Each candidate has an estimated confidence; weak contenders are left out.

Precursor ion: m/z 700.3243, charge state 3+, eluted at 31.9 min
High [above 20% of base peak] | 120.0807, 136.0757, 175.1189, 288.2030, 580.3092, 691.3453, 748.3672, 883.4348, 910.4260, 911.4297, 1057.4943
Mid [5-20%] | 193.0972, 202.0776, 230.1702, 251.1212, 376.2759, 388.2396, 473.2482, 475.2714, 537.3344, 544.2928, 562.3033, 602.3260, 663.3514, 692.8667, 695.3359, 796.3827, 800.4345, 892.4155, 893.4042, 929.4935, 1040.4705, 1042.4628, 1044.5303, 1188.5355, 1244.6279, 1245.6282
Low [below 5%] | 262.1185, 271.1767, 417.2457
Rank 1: [+229.1629]-SASSEGYMFNTDYEIR [99%]
Modifications: a TMT 6/10/11-plex tag on the N-terminus
Theoretical neutral mass: 2097.9516 Da
Mass error: -0.3 ppm
Bond coverage: 14 of 15
Protein: TonB-dependent receptor (EU348_21910, A0A411DTE8)
Specificity: one end was not made by the enzyme
Order not shown by the fragments: S1-A2
What each peak is:
175.1189 → y1
288.2030 → y2
417.2457 → y3
580.3092 → y4
695.3359 → y5
796.3827 → y6
910.4260 → y7
1057.4943 → y8
1188.5355 → y9
388.2396 → b2
475.2714 → b3
562.3033 → b4
691.3453 → b5
748.3672 → b6
911.4297 → b7
1042.4628 → b8
271.1767 → y2-NH3
892.4155 → y7-H2O
1040.4705 → y8-NH3
544.2928 → b4-H2O
663.3514 → a5
883.4348 → a7
262.1185 → internal FN
120.0807 → imm. F
136.0757 → imm. Y
230.1702 → tag ion

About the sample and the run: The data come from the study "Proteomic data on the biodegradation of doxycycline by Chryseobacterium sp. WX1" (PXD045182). Sample from Chryseobacterium sp. P567. Sample details: strain: WX1; material: cells; time: 24 h; medium: doxycycline degradation medium. enzyme=trypsin. The fragmentation method was HCD, and the measurements were made on Orbitrap Exploris 480.